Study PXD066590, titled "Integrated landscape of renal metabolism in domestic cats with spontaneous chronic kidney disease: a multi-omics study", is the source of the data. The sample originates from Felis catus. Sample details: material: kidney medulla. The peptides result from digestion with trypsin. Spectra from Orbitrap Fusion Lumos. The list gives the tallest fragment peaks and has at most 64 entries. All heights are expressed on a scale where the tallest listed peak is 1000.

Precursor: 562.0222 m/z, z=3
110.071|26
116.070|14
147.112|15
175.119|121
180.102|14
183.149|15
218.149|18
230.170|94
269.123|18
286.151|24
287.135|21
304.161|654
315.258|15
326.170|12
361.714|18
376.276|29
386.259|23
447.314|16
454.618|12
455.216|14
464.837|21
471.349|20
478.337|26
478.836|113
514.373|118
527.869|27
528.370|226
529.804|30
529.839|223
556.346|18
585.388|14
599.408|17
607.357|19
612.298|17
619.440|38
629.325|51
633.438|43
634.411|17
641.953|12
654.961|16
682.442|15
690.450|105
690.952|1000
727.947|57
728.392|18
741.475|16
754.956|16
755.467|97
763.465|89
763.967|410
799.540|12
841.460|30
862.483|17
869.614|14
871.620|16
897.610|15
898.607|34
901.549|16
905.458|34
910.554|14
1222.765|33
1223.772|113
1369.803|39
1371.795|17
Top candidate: LK[TMT6plex]QK[TMT6plex]VPIDER 0.99
Mods: a TMT 6/10/11-plex tag on K2 and a TMT 6/10/11-plex tag on K4; Molecular formula: C70[13C]8H136N18[15N]2O20; Cleavages seen: 7 of 9; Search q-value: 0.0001; Precursor neutral mass: 1683.045 Da; Order not shown by the fragments: L1-K2, P6-I7
Assigned peaks: 175.119: y1; 230.170: cleaved tag; 286.151: y2-18; 287.135: y2-17; 304.161: y2; 326.170: int(PID); 455.216: int(PIDE); 471.349: b2; 478.836: b4^2; 528.370: b5^2; 556.346: parent-17^3; 585.388: int(QK[TMT6plex]V); 599.408: b3; 607.357: y8^2; 612.298: y5-17; 629.325: y5; 633.438: b7^2; 682.442: b8-17^2; 690.952: b8^2; 728.392: y6; 755.467: b9^2